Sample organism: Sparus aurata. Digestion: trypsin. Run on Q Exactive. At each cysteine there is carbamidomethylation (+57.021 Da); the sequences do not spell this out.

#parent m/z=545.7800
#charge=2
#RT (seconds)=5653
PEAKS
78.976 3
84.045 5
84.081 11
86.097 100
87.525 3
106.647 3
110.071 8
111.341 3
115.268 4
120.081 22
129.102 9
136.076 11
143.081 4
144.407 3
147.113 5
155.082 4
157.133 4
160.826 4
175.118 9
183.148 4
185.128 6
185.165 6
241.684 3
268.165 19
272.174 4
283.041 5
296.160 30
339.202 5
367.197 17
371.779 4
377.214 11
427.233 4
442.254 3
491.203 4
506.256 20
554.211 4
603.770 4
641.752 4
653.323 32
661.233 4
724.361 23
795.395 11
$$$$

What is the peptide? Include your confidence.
{"(pyro)-QAIAAFETTR": "very high"}

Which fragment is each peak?
175.12 y(1)
377.21 y(3)
506.26 y(4)
653.32 y(5)
724.36 y(6)
795.40 y(7)
296.16 b(3)
367.20 b(4)
84.05 a(1)
155.08 a(2)
268.17 a(3)
339.20 a(4)
143.08 AA internal
157.13 AI-CO internal
185.13 AI internal
86.10 imm L/I
120.08 imm F

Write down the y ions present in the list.
y1, y3, y4, y5, y6 and y7.